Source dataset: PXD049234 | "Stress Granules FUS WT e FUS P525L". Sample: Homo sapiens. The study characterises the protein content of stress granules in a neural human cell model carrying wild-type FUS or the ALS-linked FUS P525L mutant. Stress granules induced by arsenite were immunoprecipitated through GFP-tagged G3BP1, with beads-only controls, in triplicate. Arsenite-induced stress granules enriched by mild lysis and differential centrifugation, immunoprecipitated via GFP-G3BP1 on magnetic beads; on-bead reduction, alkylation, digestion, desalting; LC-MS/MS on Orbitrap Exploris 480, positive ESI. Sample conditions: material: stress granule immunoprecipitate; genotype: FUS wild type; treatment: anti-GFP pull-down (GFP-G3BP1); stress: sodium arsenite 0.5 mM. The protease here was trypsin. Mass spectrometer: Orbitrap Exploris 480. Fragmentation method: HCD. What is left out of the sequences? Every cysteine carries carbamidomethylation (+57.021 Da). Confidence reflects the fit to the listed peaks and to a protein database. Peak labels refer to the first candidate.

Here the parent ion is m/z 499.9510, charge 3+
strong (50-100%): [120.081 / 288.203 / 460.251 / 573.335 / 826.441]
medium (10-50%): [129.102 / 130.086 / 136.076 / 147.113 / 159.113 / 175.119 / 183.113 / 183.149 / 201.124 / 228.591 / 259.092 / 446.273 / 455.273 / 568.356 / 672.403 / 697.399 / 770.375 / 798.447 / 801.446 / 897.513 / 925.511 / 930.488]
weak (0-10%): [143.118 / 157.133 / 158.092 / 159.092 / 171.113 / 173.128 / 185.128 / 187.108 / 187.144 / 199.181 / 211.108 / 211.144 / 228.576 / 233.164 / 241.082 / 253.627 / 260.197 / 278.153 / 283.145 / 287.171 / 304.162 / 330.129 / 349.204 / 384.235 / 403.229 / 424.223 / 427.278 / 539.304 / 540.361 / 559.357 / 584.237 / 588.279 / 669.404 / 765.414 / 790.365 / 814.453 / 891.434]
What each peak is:
y1: 175.119
y2: 288.203
y3: 403.229
y4: 460.251
y5: 573.335
y5++: 287.171
y6: 672.403
y7: 801.446
y8: 930.488
b3: 384.235
b4: 455.273
b5: 568.356
b6: 697.399
b6++: 349.204
b7: 826.441
b8: 925.511
y1-NH3: 158.092
b2-NH3++: 120.081
b10-H2O++: 539.304
a4: 427.278
a5: 540.361
a6: 669.404
a7: 798.447
a8: 897.513
internal-LG-CO: 143.118
internal-AL-CO: 157.133
internal-LG: 171.113
internal-AL: 185.128
internal-EE-H2O: 241.082
internal-EE: 259.092
Best candidate: RVQALEEVLGDLR
How sure: firm
Competing matches: none found
Bonds covered: 10 of 12 | From protein: Centrosome-associated protein CEP250 (CEP250, Q9BV73) | Location: 1881-1893 | Taxon: Homo sapiens | Order not shown by the fragments: R1-Q3